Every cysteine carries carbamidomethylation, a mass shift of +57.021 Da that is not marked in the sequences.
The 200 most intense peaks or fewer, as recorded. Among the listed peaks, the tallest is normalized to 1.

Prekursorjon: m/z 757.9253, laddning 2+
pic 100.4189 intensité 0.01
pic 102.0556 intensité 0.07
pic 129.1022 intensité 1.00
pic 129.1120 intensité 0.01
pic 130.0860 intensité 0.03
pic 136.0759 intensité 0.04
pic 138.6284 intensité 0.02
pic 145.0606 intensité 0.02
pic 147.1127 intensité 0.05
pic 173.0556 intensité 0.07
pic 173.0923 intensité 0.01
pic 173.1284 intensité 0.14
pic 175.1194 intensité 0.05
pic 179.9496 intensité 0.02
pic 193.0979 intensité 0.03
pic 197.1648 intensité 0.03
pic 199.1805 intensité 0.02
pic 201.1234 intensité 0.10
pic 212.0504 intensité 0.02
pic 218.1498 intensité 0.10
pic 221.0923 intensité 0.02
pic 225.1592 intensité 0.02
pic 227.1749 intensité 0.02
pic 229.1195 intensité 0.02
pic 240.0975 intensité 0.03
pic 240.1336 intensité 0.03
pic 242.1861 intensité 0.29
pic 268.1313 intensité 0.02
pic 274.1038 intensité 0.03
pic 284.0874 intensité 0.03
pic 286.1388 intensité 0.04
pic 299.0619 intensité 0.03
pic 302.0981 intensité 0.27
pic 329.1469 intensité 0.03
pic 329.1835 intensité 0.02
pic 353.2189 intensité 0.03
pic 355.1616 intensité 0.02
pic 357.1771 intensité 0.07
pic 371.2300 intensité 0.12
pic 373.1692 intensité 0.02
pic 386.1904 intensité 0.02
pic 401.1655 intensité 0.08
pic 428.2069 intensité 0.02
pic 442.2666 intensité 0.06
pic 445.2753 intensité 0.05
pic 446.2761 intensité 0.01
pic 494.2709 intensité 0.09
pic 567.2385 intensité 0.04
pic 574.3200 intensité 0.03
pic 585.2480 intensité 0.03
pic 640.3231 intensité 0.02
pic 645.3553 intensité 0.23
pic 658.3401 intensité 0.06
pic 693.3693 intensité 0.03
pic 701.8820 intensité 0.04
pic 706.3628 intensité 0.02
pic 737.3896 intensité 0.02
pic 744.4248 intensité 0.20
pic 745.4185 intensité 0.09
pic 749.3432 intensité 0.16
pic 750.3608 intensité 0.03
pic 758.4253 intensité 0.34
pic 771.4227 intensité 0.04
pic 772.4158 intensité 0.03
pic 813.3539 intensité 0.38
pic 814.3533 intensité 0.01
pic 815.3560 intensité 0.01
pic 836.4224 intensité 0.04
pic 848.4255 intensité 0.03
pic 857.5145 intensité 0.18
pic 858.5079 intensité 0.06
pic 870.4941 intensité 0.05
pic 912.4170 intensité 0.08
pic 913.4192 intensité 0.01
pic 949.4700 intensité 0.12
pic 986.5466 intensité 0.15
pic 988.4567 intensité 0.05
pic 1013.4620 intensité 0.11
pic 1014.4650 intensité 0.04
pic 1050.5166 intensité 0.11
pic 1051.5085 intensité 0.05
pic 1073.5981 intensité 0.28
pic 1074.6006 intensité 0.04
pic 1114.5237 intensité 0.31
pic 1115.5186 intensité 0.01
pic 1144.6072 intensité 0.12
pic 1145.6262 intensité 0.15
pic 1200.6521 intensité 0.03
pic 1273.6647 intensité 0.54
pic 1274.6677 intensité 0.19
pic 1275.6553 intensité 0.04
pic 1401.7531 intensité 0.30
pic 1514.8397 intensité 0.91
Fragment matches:
y1 147.1127
y2 218.1498
y4 445.2753
y5 574.3200
y6 645.3553
y7 744.4248
y8 857.5145
y9 986.5466
y11 1144.6072
y12 1273.6647
y13 1401.7531
b2 242.1861
b3 371.2300
b4 442.2666
b6 658.3401
b7 771.4227
b8 870.4941
y1-H2O 129.1022
y1-NH3 130.0860
y2-NH3 201.1234
b2-NH3 225.1592
b3-H2O 353.2189
b6-H2O 640.3231
parent 1514.8397
int. AEQ 329.1469
int. KEA 329.1835
int. EQV 357.1771
E immonium 102.0556
y4 iso1 446.2761
y12 iso1 1274.6677
Peptide: LKEASEIVAEQVAK [confident]
Modified residues: none; Precursor error: +0.6 ppm; Share of listed intensity explained: 56%; Bond coverage: 12 of 13; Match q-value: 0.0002; Protein: Dynein axonemal heavy chain 7 (Dhc36C, A0A6H2EJG3); Protein positions: 2604-2617; Precursor neutral mass: 1513.836 Da; Stretches of unproven order: Q11-V12

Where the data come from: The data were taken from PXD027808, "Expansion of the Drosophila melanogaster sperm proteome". Sample from Drosophila melanogaster. Sperm in LDS buffer with reducing agent, 1D SDS-PAGE, in-gel trypsin digestion; nano C18 EASY-spray column, 120 min acetonitrile gradient; Q Exactive, data-dependent Top 20 MS/MS. The sample: strain: w1118; material: sperm from seminal vesicles; time: 7 days old; medium: cornmeal medium. Protein digestion was performed with trypsin. MS instrument: Q Exactive.